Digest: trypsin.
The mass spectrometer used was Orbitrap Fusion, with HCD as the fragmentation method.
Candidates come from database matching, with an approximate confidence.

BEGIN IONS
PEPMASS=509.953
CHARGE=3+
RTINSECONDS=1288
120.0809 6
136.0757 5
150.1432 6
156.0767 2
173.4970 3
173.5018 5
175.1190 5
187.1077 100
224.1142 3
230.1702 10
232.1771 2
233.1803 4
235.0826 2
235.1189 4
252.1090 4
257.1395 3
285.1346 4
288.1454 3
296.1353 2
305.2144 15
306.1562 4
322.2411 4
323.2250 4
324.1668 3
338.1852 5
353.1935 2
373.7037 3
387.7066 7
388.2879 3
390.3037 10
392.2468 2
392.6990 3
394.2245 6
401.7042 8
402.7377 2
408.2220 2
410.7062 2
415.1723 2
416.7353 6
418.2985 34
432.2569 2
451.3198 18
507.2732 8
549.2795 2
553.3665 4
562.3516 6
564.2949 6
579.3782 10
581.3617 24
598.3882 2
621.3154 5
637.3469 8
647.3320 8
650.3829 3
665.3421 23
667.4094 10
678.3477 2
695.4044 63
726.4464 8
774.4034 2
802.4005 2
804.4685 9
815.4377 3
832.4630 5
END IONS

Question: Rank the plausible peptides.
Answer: [TMTpro]-SDGTHFQK[TMTpro], probability 99%

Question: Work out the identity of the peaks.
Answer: {"120.0809": "immonium F", "296.1353": "int(GTH)", "305.2144": "cleaved tag", "392.2468": "b1", "392.6990": "b5-H2O++", "401.7042": "b5++", "432.2569": "y4++", "451.3198": "y1", "507.2732": "b2", "562.3516": "y2-NH3", "564.2949": "b3", "579.3782": "y2", "637.3469": "a4", "647.3320": "b4-H2O", "665.3421": "b4", "726.4464": "y3", "774.4034": "a5", "802.4005": "b5"}

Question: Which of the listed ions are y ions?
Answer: y1, y2, y3 and y4.

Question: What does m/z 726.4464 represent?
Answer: The peak at m/z 726.4464 is y3: the last 3 residues (FQK), charge 1+.

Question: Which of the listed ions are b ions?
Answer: b1, b2, b3, b4 and b5.

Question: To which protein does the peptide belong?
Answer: Intraflagellar transport 27 (Ift27, A0A8I5ZYK4), residues 80 to 87.